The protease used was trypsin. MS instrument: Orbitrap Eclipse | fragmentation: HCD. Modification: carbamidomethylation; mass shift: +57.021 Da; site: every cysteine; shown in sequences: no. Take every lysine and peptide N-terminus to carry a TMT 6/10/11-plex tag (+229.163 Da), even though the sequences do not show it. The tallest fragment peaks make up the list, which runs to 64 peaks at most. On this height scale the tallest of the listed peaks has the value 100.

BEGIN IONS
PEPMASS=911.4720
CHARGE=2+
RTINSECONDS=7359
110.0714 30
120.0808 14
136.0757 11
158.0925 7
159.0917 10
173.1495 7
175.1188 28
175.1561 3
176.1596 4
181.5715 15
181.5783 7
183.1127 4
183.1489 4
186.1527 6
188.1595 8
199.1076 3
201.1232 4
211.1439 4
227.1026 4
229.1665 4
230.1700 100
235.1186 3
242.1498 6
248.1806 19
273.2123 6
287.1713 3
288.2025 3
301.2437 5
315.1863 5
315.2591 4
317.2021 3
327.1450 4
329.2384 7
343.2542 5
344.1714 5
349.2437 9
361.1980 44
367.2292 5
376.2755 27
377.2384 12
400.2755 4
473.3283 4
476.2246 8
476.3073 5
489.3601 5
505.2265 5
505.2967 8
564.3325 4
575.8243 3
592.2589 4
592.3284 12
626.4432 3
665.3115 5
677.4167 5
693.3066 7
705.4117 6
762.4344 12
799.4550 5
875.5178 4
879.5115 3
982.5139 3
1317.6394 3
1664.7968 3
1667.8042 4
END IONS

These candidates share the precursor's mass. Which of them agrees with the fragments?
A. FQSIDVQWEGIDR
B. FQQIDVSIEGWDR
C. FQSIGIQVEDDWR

FQSIGIQVEDDWR, candidate C.

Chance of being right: 0.99
Fragment annotation: 120.08: imm. F | 158.09: y1-17 | 159.09: imm. W | 175.12: y1 | 230.17: whole tag | 344.17: y2-17 | 349.24: a1 | 361.20: y2 | 377.24: b1 | 476.22: y3 | 505.30: b2 | 564.33: a3 | 592.33: b3 | 677.42: a4 | 705.41: b4 | 762.43: b5 | 875.52: b6 | 1317.64: y11